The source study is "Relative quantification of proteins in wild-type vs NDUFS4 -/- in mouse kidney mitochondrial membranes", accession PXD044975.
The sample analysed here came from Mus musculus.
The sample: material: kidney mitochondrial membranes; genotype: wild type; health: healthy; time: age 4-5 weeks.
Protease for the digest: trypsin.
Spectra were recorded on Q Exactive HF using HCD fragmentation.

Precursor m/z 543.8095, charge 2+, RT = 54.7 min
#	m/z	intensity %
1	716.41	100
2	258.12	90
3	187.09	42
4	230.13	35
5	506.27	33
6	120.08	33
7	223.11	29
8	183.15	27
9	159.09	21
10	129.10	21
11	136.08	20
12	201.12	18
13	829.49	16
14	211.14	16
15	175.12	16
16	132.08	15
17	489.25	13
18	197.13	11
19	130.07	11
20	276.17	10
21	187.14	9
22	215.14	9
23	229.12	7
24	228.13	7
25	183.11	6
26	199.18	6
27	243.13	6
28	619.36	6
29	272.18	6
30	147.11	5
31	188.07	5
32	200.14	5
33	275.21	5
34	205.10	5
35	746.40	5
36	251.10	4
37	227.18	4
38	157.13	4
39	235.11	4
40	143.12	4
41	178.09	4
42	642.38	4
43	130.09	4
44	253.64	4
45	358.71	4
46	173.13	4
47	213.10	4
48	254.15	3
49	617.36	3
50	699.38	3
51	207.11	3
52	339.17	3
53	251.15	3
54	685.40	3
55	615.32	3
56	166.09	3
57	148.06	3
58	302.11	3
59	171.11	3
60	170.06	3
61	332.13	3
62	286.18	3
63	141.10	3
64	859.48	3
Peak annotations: 716.41 -> y6 | 258.12 -> b2 | 230.13 -> a2 | 506.27 -> y4 | 120.08 -> imm F | 183.15 -> LP-CO internal | 159.09 -> imm W | 829.49 -> y7 | 211.14 -> LP internal | 175.12 -> y1 | 489.25 -> y4-NH3 | 619.36 -> y5 | 235.11 -> SF internal | 253.64 -> y4^2 | 358.71 -> y6^2 | 699.38 -> y6-NH3 | 207.11 -> SF-CO internal
Match: AWLPLPSFR
Conf.: near certain, 99%
Mods: none
Chemical formula: C54H79N13O11
Mass error: +2.1 ppm
Bonds covered: 5 of 8
Measured neutral mass: 1085.604 Da
Specificity: one end was not made by the enzyme
Order not fixed by the main ion series: A1-W2, P6-F8